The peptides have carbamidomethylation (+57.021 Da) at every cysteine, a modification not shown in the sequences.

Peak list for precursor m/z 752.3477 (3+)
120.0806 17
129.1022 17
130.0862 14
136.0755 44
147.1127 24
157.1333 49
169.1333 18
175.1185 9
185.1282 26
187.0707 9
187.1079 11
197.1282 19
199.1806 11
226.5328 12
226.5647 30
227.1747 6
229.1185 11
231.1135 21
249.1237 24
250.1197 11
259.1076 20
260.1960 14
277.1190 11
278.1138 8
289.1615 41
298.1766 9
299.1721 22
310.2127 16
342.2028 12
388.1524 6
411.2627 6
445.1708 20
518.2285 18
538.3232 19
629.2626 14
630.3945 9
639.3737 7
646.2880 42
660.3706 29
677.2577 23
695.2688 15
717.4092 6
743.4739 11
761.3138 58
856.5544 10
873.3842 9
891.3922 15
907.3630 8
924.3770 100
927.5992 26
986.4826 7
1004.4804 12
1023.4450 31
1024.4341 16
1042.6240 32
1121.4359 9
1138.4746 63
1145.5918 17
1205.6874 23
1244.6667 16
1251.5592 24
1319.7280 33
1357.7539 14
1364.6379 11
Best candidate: EFEGMTPVLIDVYDQNDNR [0.99]
Modifications: none; Formula: C97H147N25O35S; Mass error: +0.0 ppm; Source protein: Uncharacterized protein (Ferpe_1343, H9UD27); Neutral mass: 2254.021 Da; Stretches of unproven order: E1-F2, E3-T6, P7-V8, N16-D17
What each peak is: 120.0806 immonium F, 136.0755 immonium Y, 169.1333 PV-CO internal, 175.1185 y1, 187.0707 EG internal, 197.1282 PV internal, 199.1806 LI-CO internal, 227.1747 LI internal, 229.1185 ID internal, 249.1237 a2, 259.1076 b2-H2O, 277.1190 b2, 289.1615 y2, 298.1766 TPV internal, 310.2127 PVL internal, 342.2028 LID internal, 388.1524 b3-H2O, 445.1708 b4-H2O, 518.2285 y4, 538.3232 PVLID internal, 629.2626 y5-NH3, 646.2880 y5, 677.2577 b6-H2O, 695.2688 b6, 761.3138 y6, 873.3842 b8-H2O, 891.3922 b8, 924.3770 y7, 1004.4804 b9, 1023.4450 y8, 1121.4359 y9-NH3, 1138.4746 y9, 1251.5592 y10, 1364.6379 y11

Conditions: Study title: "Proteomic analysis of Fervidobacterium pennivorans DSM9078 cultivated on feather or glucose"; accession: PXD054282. This sample is of Fervidobacterium pennivorans DSM 9078 origin. The sample: strain: DSM 9078; genome: CP003260. For digestion, trypsin was used. The mass spectrometer used for acquisition was Orbitrap Exploris 480.